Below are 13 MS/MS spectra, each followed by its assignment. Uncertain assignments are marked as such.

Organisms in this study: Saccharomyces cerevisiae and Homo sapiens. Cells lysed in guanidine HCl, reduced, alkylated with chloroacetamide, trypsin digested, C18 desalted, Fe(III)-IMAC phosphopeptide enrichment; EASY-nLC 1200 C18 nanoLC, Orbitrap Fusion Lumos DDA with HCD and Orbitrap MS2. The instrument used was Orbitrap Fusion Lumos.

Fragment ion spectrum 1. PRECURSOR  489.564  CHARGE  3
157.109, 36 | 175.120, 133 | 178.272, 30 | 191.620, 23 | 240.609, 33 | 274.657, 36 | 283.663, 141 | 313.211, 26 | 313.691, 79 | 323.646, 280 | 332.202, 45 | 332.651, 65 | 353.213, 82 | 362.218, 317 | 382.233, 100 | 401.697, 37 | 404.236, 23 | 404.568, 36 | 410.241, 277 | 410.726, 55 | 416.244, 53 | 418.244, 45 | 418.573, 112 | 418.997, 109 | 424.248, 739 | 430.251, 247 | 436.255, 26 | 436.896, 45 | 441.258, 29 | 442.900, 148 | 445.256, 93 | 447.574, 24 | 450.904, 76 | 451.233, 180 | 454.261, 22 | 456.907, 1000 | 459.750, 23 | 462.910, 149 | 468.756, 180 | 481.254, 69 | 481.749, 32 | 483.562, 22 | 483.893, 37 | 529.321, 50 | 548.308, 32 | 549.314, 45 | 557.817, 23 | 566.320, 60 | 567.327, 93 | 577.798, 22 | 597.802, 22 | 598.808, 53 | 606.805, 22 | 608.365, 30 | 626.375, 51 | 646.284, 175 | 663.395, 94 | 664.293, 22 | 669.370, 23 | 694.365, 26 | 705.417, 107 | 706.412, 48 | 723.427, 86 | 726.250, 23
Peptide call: RRS[+79.9663]PS[+79.9663]PPPTRR (99%)
Calculated monoisotopic mass: 1465.6705 Da; Precursor neutral mass: 1465.670 Da; Order not shown by the fragments: P4-S5, P8-R10
Fragment ions:
y1 175.120
y4 529.321
y5 626.375
y5(2+) 313.691
y6 723.427
y6(2+) 362.218
b2 313.211
b2(2+) 157.109
b3(2+) 240.609
y5-18 608.365
y6-18 705.417
y6-18(2+) 353.213
y8-98(2+) 445.256
y10-98(2+) 606.805
b3-98 382.233
b3-98(2+) 191.620
b5-98 646.284
b5-18 726.250
b5-98(2+) 323.646
b10-98(2+) 597.802
precursor-98(3+) 456.907
precursor-18(3+) 483.562
precursor-17(3+) 483.893
internal PPPTR 549.314
y6-18 iso1 706.412

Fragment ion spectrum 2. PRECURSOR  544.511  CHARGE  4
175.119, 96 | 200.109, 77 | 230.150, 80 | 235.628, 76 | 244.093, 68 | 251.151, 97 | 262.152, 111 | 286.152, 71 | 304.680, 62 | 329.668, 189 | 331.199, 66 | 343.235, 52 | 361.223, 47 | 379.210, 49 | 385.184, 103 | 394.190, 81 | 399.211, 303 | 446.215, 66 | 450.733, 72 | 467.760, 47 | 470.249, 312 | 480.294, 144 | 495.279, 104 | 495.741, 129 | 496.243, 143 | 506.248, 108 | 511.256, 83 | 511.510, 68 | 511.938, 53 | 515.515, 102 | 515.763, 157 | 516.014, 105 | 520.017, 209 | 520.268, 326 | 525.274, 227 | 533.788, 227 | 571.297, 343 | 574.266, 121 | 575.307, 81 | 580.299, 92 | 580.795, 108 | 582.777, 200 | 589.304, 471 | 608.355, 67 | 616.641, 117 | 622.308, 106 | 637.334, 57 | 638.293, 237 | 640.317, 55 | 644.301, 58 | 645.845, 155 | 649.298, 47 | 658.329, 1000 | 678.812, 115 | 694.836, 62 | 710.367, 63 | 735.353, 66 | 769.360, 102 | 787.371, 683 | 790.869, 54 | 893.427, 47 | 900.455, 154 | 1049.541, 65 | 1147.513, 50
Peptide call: TKLHQLS[+79.9663]GSDQLESTAHSR (85%) or TKLHQLSGS[+79.9663]DQLESTAHSR (15%)
The site of the modification is ambiguous.
Calculated monoisotopic mass: 2174.0117 Da; Precursor neutral mass: 2174.015 Da; Order not shown by the fragments: T1-K2, G8-D10
Fragment ions under the best match:
y1 175.119
y2 262.152
y3 399.211
y3(2+) 200.109
y4 470.249
y4(2+) 235.628
y5 571.297
y5(2+) 286.152
y6 658.329
y6(2+) 329.668
y7 787.371
y7(2+) 394.190
y8 900.455
y8(2+) 450.733
y12(2+) 644.301
y17(3+) 649.298
b2 230.150
b3 343.235
b4 480.294
b5 608.355
b5(2+) 304.680
b6(2+) 361.223
b10 1147.513
b10(2+) 574.266
b11(2+) 638.293
b12(2+) 694.836
y6-18 640.317
y7-18 769.360
y7-18(2+) 385.184
y9-17(2+) 506.248
y13-98(2+) 678.812
y14-98(2+) 735.353
b9-98(2+) 467.760
b10-98 1049.541
b10-98(2+) 525.274
b11-98(2+) 589.304
b12-98(2+) 645.845
b13-98(2+) 710.367
precursor-98(4+) 520.017
internal DQ 244.093
internal LH 251.151
internal LHQ 379.210
precursor-98(4+) iso1 520.268

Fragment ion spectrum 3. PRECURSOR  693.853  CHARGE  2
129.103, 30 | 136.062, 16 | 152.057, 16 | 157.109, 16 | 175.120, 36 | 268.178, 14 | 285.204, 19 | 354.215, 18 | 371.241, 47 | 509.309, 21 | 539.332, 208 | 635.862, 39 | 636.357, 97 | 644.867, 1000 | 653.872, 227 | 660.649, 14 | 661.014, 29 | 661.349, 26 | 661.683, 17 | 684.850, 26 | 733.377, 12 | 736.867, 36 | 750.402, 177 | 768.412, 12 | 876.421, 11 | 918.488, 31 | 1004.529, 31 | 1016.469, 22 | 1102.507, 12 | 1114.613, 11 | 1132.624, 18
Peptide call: no reliable match
Precursor neutral mass: 1385.691 Da

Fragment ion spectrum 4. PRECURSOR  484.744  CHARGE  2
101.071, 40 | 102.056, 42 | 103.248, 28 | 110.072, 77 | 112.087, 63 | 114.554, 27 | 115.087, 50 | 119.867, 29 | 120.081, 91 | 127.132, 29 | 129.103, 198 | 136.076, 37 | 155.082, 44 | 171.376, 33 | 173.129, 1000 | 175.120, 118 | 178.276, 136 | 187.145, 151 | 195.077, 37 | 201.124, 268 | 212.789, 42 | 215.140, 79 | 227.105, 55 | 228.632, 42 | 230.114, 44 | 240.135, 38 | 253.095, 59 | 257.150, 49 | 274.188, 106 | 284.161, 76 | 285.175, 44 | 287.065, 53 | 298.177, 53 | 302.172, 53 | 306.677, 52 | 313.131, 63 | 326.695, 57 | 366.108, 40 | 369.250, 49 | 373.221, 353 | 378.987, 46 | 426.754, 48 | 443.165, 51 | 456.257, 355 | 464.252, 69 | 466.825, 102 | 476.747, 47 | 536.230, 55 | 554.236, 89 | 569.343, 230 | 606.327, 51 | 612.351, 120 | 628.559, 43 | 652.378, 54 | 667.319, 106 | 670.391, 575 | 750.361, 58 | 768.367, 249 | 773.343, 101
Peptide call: SLTLT[+79.9663]PTR (99%)
Calculated monoisotopic mass: 967.4740 Da; Precursor neutral mass: 967.473 Da; Order not shown by the fragments: S1-L2, P6-T7
Fragment ions:
y1 175.120
y3 373.221
y4 554.236
y5 667.319
y6 768.367
b2 201.124
b3 302.172
y4-98 456.257
y4-18 536.230
y4-98(2+) 228.632
y5-98 569.343
y5-98(2+) 285.175
y6-98 670.391
y6-18 750.361
b3-18 284.161
a2 173.129
internal LT-28 187.145
internal LT 215.140
immonium R-17 112.087

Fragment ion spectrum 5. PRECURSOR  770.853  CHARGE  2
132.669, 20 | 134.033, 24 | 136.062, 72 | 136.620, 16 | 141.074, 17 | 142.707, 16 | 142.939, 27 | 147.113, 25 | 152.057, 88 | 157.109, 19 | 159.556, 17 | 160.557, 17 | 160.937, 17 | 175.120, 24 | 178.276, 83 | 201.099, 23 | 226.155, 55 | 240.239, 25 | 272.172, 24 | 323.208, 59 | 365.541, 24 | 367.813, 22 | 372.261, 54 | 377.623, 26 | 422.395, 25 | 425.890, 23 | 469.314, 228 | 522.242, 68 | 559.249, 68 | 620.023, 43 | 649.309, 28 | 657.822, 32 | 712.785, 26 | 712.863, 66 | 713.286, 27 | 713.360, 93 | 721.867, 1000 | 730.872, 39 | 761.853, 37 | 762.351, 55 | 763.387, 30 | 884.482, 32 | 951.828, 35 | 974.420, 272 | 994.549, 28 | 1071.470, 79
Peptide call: none found
Precursor neutral mass: 1539.691 Da

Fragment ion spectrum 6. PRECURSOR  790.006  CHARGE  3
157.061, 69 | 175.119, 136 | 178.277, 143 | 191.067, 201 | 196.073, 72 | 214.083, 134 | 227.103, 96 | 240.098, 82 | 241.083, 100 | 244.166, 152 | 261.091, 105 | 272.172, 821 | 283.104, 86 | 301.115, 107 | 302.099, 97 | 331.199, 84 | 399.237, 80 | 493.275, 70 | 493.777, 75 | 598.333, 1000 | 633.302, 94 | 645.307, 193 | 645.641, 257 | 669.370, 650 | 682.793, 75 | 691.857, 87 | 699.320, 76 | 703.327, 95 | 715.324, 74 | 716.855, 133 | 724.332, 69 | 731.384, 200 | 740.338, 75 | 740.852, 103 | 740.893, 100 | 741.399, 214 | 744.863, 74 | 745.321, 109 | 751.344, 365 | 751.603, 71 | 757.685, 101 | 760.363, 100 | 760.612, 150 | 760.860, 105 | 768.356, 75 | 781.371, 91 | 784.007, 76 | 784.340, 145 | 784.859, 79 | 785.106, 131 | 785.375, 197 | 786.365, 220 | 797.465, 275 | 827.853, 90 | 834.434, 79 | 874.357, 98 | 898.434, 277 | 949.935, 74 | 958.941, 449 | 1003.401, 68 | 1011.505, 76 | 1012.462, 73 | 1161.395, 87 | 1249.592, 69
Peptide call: GSSSSS[+79.9663]PEHSASSDSTKAPQTPR (45%) or GSS[+79.9663]SSSPEHSASSDSTKAPQTPR (15%) or GS[+79.9663]SSSSPEHSASSDSTKAPQTPR (10%) or GSSS[+79.9663]SSPEHSASSDSTKAPQTPR (10%)
The site of the modification is ambiguous.
Precursor neutral mass: 2366.996 Da
Fragment ions under the best match:
y1 175.119
y2 272.172
y5 598.333
y6 669.370
y7 797.465
y7(2+) 399.237
y9(2+) 493.275
y14(2+) 716.855
y17(2+) 898.434
b3-18 214.083
b4-18 301.115
precursor-18(3+) 784.007
precursor-17(3+) 784.340
internal PE 227.103
y9(2+) iso1 493.777

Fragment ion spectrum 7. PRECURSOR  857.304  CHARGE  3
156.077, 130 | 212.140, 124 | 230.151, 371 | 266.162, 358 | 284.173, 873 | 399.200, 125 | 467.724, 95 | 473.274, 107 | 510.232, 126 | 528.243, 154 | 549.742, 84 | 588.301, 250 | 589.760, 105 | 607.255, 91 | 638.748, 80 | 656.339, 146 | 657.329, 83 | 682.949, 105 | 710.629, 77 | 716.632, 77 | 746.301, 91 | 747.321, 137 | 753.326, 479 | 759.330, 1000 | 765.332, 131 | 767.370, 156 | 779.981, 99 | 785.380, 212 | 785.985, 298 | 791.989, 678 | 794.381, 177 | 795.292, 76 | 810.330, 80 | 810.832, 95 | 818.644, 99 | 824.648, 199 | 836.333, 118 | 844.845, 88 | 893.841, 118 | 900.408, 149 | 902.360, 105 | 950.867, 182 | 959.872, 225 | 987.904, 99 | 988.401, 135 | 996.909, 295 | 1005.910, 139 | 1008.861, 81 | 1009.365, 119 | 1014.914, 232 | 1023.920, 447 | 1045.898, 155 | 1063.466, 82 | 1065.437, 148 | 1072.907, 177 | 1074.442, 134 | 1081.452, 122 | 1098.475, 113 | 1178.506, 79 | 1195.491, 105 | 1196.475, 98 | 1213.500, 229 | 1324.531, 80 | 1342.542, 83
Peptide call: TKKDDS[+79.9663]HS[+79.9663]AEDS[+79.9663]EDEKEDHK (98%)
Calculated monoisotopic mass: 2568.8932 Da; Precursor neutral mass: 2568.890 Da; Order not shown by the fragments: T1-K2, K3-D4, S6-E13, H19-K20
Fragment ions:
y2 284.173
y3 399.200
y4 528.243
y5 656.339
y6 785.380
y7 900.408
b2 230.151
b4 473.274
b5 588.301
y2-18 266.162
y4-18 510.232
y6-18 767.370
y9-98 1098.475
y9-98(2+) 549.742
y10-98 1213.500
y10-98(2+) 607.255
y11-98 1342.542
b2-18 212.140
b6-98 657.329
b7-98 794.381
b11-98(2+) 638.748
precursor-98(3+) 824.648

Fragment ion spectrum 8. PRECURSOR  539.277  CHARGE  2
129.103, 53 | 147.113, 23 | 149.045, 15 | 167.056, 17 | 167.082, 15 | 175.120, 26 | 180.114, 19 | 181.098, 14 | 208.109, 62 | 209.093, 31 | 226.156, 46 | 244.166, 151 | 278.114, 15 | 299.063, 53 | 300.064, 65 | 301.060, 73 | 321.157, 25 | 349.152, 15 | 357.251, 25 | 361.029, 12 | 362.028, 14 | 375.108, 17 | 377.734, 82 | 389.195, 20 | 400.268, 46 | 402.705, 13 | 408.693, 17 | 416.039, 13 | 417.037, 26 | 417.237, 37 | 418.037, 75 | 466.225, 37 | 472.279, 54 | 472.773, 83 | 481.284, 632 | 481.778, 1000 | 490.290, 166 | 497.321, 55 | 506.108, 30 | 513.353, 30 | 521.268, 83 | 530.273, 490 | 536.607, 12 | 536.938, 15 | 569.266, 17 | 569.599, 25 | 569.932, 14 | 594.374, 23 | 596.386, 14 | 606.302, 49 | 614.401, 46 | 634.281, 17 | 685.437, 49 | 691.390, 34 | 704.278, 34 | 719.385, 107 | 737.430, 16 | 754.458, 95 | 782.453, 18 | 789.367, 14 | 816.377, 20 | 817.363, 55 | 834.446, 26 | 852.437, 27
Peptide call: QPS[+79.9663]ATRLPK (99%)
Calculated monoisotopic mass: 1076.5380 Da; Precursor neutral mass: 1076.539 Da; Order not shown by the fragments: Q1-P2
Fragment ions:
y1 147.113
y2 244.166
y3 357.251
y4 513.353
y5 614.401
y6 685.437
y7 852.437
b8(2+) 466.225
y1-18 129.103
y2-18 226.156
y5-18 596.386
y7-98 754.458
y7-98(2+) 377.734
b2-18 208.109
b2-17 209.093
b3-18 375.108
b6-17 704.278
b7-18 816.377
b7-17 817.363
b7-18(2+) 408.693
b8-98(2+) 417.237
precursor-98(2+) 490.290
precursor-18(2+) 530.273

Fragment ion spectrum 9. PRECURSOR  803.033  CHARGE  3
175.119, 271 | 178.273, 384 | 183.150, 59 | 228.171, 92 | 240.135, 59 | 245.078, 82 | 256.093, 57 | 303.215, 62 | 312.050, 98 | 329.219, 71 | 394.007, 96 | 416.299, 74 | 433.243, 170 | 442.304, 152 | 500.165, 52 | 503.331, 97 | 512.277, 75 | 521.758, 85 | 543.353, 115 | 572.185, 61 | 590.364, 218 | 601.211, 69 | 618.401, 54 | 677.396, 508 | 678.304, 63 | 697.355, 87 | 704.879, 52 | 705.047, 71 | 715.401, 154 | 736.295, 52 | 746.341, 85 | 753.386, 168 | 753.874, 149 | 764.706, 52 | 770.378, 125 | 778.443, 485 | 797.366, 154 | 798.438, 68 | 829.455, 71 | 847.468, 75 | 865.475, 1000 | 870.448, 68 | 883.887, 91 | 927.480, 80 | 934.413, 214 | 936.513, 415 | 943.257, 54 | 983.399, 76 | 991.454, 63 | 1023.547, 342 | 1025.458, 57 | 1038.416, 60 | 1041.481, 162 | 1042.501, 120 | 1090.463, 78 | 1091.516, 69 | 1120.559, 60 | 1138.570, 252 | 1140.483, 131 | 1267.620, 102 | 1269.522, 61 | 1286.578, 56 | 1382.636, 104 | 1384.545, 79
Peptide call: KVTLTGDT[+79.9663]EDEDSASTSSSLKR (99%)
Calculated monoisotopic mass: 2406.0799 Da; Precursor neutral mass: 2406.077 Da; Order not shown by the fragments: K1-V2, G6-D7, T8-E9
Fragment ions:
y1 175.119
y2 303.215
y3 416.299
y4 503.331
y5 590.364
y6 677.396
y7 778.443
y8 865.475
y8(2+) 433.243
y9 936.513
y10 1023.547
y10(2+) 512.277
y11 1138.570
y12 1267.620
y13 1382.636
y18(2+) 983.399
y20(2+) 1090.463
b2 228.171
b3 329.219
b4 442.304
b5 543.353
b7 715.401
b9 1025.458
b10 1140.483
b11 1269.522
b12 1384.545
b13(2+) 736.295
y8-18 847.468
y11-18 1120.559
y17-98(2+) 883.887
y18-98(2+) 934.413
y20-98(2+) 1041.481
b8-98 798.438
b9-98 927.480
b10-98 1042.501
b10-98(2+) 521.758
b12-98 1286.578
precursor-98(3+) 770.378
precursor-17(3+) 797.366
internal ED 245.078

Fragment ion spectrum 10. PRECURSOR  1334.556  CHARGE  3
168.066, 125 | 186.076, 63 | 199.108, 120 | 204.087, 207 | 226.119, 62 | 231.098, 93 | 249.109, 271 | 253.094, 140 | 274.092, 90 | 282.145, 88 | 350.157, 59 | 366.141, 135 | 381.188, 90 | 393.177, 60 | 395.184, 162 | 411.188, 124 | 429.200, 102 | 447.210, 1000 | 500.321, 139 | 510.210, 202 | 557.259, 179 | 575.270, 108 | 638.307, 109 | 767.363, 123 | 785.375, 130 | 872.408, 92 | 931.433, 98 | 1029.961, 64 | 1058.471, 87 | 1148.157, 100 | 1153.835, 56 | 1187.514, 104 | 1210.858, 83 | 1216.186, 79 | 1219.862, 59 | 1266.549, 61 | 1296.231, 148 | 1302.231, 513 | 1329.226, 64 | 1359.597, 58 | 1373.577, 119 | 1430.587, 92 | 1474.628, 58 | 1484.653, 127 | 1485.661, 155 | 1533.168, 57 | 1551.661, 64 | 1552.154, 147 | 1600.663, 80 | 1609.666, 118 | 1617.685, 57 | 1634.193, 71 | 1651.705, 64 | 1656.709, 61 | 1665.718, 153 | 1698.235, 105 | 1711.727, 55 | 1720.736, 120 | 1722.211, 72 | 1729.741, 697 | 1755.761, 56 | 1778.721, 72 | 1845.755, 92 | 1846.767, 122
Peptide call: unidentified
Precursor neutral mass: 4000.646 Da

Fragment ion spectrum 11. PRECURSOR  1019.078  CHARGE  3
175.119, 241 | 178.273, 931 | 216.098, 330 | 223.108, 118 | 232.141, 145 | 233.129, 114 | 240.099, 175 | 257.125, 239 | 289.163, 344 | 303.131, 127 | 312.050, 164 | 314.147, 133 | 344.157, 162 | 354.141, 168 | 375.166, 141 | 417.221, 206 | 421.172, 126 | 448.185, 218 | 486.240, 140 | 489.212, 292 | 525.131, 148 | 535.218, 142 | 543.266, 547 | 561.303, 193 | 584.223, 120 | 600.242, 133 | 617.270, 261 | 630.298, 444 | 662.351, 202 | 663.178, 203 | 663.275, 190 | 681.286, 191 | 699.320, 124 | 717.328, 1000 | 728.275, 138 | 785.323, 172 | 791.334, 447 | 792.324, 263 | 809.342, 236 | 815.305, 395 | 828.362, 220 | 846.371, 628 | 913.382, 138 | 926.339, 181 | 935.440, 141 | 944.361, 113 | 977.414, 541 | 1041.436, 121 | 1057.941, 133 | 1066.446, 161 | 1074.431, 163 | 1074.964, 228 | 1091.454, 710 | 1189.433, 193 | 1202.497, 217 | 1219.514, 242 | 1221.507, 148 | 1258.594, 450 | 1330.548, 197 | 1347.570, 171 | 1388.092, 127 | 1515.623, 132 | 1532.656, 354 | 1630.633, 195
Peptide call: QSSYSQQPYNNQGQQQNMESSGS[+79.9663]QGGR (99%)
Calculated monoisotopic mass: 3054.2159 Da; Precursor neutral mass: 3054.212 Da; Order not shown by the fragments: Q1-S2, Y4-Q6, P8-Q12, G13-Q16, N17-E19, S21-G22
Fragment ions:
y1 175.119
y2 232.141
y3 289.163
y4 417.221
y5 584.223
y7 728.275
y8 815.305
y11 1189.433
y15 1630.633
b2 216.098
b3 303.131
b6 681.286
b7 809.342
y5-98 486.240
y6-98 543.266
y7-98 630.298
y8-98 717.328
y9-98 846.371
y9-18 926.339
y10-98 977.414
y10-98(2+) 489.212
y11-98 1091.454
y12-98 1219.514
y13-98 1347.570
y15-98 1532.656
y20-98(2+) 1074.964
b4-18 448.185
b5-18 535.218
b6-18 663.275
b7-18 791.334
b7-17 792.324
internal QQ 257.125
internal QGQ 314.147
internal SQQ 344.157
internal PYN 375.166
internal PYNNQ 617.270

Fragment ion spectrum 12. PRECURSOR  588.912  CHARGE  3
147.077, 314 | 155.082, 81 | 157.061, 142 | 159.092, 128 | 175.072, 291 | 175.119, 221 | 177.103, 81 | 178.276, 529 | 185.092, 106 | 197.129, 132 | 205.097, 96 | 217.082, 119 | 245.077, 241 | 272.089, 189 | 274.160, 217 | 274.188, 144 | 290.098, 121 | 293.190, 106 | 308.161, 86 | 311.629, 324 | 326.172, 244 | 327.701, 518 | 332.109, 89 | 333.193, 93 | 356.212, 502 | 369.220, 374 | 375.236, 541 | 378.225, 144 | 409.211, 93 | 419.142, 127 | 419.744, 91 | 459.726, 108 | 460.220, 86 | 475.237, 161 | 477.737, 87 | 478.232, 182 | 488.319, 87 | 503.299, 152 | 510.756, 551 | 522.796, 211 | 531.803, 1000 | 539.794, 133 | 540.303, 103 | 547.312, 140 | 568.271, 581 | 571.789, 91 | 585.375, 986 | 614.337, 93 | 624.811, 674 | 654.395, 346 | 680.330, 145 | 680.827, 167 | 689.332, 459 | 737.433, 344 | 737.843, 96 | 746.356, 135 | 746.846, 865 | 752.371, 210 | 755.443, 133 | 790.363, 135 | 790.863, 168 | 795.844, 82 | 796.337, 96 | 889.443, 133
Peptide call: SSDELDAWTDFRS[+79.9663]R (95%)
Calculated monoisotopic mass: 1763.7152 Da; Precursor neutral mass: 1763.714 Da; Order not shown by the fragments: L5-S13
Fragment ions:
y1 175.119
b2 175.072
b3 290.098
b4 419.142
y4-98 547.312
y4-98(2+) 274.160
y7-98(2+) 475.237
y8-98(2+) 510.756
y9-98(2+) 568.271
y10-98(2+) 624.811
y11-98(2+) 689.332
y13-98(2+) 790.363
b2-18 157.061
b3-18 272.089
a2 147.077
internal SDE 332.109
immonium W 159.092
y13-98(2+) iso1 790.863

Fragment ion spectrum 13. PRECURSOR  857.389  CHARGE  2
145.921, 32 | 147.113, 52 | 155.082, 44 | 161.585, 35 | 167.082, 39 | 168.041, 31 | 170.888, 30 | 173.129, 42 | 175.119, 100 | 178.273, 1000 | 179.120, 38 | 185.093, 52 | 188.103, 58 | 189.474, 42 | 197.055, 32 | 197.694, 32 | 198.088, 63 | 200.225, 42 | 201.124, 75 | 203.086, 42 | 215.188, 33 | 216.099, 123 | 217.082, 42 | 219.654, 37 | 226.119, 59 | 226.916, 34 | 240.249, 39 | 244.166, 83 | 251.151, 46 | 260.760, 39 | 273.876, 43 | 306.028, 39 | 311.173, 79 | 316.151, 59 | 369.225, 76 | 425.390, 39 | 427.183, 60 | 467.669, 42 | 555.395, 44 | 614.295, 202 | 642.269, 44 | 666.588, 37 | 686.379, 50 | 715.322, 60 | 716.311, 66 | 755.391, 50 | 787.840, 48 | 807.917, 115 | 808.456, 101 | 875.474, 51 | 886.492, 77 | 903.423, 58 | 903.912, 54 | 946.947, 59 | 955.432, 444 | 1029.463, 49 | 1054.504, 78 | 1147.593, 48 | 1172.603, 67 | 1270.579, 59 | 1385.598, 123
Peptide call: NTLDSEVPAAYQT[+79.9663]PK (75%) or NTLDSEVPAAY[+79.9663]QTPK (20%)
The site of the modification is ambiguous.
Precursor neutral mass: 1712.763 Da
Fragment ions under the best match:
y1 147.113
y2 244.166
y5 716.311
y8 955.432
y9 1054.504
y11 1270.579
y12 1385.598
b2 216.099
y11-98 1172.603
b2-18 198.088
b3-18 311.173
b4-17 427.183
b6-18 642.269
a2 188.103
internal LDS 316.151